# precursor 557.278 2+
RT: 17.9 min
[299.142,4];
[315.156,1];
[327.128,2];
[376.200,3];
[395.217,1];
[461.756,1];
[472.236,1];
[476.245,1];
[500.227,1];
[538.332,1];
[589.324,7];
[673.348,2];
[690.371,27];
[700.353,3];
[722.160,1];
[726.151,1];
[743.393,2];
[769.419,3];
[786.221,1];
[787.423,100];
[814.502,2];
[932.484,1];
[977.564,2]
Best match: YYPTTEALR [probable, 90%]
Mods: none
Chemical formula: C51H76N12O16
Theoretical neutral mass: 1112.5502 Da
Explained intensity: 86%
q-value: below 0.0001
Protein match: Amine oxidase (PDIGIT_LOCUS4924, A0A9W4U956)
Protein's organism: Periconia digitata
Order not shown by the fragments: T5-R9
What each peak is:
589.324  y5
690.371  y6
787.423  y7
327.128  b2
673.348  y6-NH3
769.419  y7-H2O
932.484  y8-H2O
299.142  a2

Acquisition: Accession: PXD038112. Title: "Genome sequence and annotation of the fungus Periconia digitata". The sample was obtained from Periconia digitata. Experimental condition: strain: Y3 (CNCM I-4278); material: mycelium. Proteins were proteolysed with trypsin. Run on timsTOF Pro.